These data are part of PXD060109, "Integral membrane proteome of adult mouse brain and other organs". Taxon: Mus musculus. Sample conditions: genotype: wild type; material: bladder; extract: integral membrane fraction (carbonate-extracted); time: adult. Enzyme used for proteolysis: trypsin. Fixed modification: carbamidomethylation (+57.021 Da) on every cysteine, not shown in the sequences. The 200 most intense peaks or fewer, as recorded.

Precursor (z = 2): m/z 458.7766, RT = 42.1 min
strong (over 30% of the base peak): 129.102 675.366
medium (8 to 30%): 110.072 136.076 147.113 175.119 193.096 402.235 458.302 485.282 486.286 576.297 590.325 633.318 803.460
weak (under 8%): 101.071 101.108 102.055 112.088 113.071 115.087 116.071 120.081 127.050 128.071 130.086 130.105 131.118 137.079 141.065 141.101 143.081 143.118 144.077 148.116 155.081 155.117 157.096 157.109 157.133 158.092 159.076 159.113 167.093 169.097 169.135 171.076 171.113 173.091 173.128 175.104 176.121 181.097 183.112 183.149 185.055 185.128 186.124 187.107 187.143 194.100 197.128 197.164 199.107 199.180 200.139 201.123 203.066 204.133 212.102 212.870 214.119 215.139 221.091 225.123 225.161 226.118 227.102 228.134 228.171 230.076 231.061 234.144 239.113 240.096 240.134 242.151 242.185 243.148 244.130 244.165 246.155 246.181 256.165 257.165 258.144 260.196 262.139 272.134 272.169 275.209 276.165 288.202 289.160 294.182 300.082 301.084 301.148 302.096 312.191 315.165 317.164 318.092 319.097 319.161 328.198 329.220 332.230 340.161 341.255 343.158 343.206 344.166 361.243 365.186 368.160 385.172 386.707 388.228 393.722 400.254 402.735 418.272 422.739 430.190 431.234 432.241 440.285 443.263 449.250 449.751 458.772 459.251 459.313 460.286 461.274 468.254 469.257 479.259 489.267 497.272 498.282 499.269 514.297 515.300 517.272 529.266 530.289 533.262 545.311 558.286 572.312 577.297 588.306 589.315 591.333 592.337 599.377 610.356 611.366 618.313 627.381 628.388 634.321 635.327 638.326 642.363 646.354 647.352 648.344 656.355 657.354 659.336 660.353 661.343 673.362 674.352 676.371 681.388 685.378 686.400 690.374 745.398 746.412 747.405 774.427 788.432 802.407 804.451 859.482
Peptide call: IKVSGLGDK
Match confidence: 99%
Next best: n/a
PTMs: none
Explained intensity: 37%
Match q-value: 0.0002
Protein match: Filamin-A (Flna, Q8BTM8)
Position in protein: 974-982
Organism: Mus musculus
Order not shown by the fragments: none
Marked peaks: y1-18 129.102; y7 675.366; y6 576.297; y8^2+ 402.235; y1 147.113; y8 803.460; b2 242.185; y1-17 130.086; y3 319.161; y7 13C 676.371; internal SGL-18 240.134; y5 489.267; y8-17^2+ 393.722; y1-18 13C 130.105; y7-18 657.354; b3 341.255; y4 432.241; internal SGL 258.144; y6 13C 577.297; y2-18 244.130; y8^2+ 13C 402.735; y2 262.139; internal SGLG 315.165; internal GLGD 343.158; y6-18 558.286; y3-18 301.148; internal GLG 228.134; y1 13C 148.116; imm K 101.108; b2-17 225.161